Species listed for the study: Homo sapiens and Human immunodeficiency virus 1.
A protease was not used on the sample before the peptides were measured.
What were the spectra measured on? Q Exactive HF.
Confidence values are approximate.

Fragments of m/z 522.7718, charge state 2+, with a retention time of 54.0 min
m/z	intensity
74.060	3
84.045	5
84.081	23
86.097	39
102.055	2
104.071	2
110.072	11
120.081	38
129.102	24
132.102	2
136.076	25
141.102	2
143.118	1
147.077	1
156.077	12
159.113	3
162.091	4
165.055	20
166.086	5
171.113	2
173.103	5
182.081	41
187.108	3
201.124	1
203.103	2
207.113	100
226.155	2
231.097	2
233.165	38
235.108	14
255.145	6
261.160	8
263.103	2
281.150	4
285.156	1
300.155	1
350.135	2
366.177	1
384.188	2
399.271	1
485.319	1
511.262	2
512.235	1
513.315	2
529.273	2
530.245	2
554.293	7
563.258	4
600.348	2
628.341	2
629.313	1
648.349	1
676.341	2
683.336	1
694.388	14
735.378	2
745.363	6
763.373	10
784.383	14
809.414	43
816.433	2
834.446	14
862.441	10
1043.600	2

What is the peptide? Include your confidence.
FITEGLEVH
Confidence: secure

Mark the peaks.
m/z 74.060: T immonium
m/z 84.045: E-18 immonium
m/z 86.097: L/I immonium
m/z 102.055: E immonium
m/z 110.072: H immonium
m/z 120.081: F immonium
m/z 156.077: y1
m/z 233.165: a2
m/z 255.145: y2
m/z 261.160: b2
m/z 300.155: internal-EGL
m/z 366.177: y3-18
m/z 384.188: y3
m/z 554.293: y5
m/z 683.336: y6
m/z 784.383: y7

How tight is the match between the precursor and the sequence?
Theory gives m/z 522.7717; the error is then +0.3 ppm.

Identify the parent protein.
Lon protease homolog, mitochondrial (LONP1, P36776, Homo sapiens), residues 926 to 934.